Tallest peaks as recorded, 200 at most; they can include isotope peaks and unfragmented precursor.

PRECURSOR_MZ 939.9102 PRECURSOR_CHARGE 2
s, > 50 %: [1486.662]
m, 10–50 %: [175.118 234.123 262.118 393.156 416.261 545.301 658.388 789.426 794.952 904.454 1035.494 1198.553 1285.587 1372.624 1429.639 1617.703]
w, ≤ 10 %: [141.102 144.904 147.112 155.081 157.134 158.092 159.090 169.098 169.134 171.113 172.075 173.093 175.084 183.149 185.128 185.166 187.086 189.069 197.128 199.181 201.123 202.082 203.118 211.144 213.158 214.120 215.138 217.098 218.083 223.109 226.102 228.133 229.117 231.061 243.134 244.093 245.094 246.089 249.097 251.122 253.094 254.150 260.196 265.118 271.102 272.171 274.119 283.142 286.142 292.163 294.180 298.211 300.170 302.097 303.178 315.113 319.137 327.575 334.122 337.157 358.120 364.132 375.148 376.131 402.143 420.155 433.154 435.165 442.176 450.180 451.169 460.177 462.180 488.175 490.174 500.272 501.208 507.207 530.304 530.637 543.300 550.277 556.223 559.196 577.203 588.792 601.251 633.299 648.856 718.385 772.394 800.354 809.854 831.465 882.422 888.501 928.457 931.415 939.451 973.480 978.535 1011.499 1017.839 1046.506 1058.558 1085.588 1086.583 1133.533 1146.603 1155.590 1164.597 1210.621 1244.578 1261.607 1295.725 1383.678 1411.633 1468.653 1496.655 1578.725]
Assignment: NFMGGSSYMDMLELQR
P(correct): 0.99
Not ruled out: none
Formula: C79H123N21O26S3
Calculated mass: 1877.8110 Da
Bonds covered: 14 of 15
Neutral mass: 1877.806 Da
Residues whose order the peaks leave open: N1-F2
What each peak is:
158.092 y_1-NH3
175.118 y_1
189.069 internal MG
202.082 internal GGS
215.138 internal LE-CO
234.123 a_2
243.134 internal LE
245.094 b_2-NH3
246.089 internal MGG
262.118 b_2
303.178 y_2
375.148 b_3-H2O
376.131 b_3-NH3
393.156 b_3
416.261 y_3
433.154 b_4-NH3
450.180 b_4
490.174 b_5-NH3
545.301 y_4
577.203 b_6-NH3
658.388 y_5
772.394 y_6-NH3
789.426 y_6
800.354 y_14-H2O++
904.454 y_7
1035.494 y_8
1198.553 y_9
1285.587 y_10
1372.624 y_11
1411.633 y_12-H2O
1429.639 y_12
1468.653 y_13-H2O
1486.662 y_13
1617.703 y_14

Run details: Species of origin: Arabidopsis thaliana. The study asks how the disordered TPLATE complex subunits AtEH1 and AtEH2 drive biomolecular condensation during clathrin-mediated endocytosis in plants. Proximity labelling with AtEH1 fused to TurboID in Arabidopsis cell suspension cultures identified proximal proteins, compared against a large set of TurboID experiments with unrelated baits. Sample details: strain: PSB-D; material: cell suspension culture. The protease here was trypsin. The mass spectrometer was Q Exactive.